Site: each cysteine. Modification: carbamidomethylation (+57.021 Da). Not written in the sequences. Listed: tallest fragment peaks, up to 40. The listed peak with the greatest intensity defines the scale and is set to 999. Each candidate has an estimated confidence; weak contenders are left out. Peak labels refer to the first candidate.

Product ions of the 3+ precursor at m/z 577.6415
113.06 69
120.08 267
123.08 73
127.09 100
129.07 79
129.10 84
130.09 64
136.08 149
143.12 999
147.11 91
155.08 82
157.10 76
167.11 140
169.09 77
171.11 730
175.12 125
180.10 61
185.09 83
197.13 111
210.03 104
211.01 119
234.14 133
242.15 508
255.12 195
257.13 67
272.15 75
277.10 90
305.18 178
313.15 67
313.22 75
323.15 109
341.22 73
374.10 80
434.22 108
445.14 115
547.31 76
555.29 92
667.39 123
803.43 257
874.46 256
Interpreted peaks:
y1	147.11
y2	234.14
y3	305.18
y4	434.22
y5	547.31
y8	803.43
y9	874.46
b2	171.11
b3	242.15
b4	341.22
y1-H2O	129.10
y1-NH3	130.09
a2	143.12
a4	313.22
int(GP-CO)	127.09
int(AG)	129.07
int(GP)	155.08
int(PS-CO)	157.10
int(PS)	185.09
int(QAG)	257.13
int(PSQ)	313.15
immonium F	120.08
Top candidate: GIAVFGPSQAGAQIEASK [99%]
Mods: none | Molecular formula: C76H123N21O25 | Calculated monoisotopic mass: 1729.8999 Da | Mass error: +1.6 ppm | Matched intensity: 70% | Bonds covered: 10 of 17 | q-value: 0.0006 | From protein: Phosphoribosylamine--glycine ligase (purD, Q31PR4) | Residues: 88-105 | Taxon: Synechococcus elongatus | Stretches of unproven order: G1-I2, F5-Q9, G11-Q13

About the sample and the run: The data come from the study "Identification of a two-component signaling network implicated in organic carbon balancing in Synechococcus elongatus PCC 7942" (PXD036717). Sample source (organism): Synechococcus elongatus PCC 7942 = FACHB-805. Sample conditions: strain: PCC 7942; material: cells; genotype: sucrose export strain (CscB-SPS); extract: streptavidin-enriched biotinylated proteins; comparison: RpaA-APEX2 bait versus parent strain without fusion. The enzyme used for digestion was trypsin. What were the spectra measured on? Q Exactive. The software merged each recognised isotope cluster into one peak at charge 1.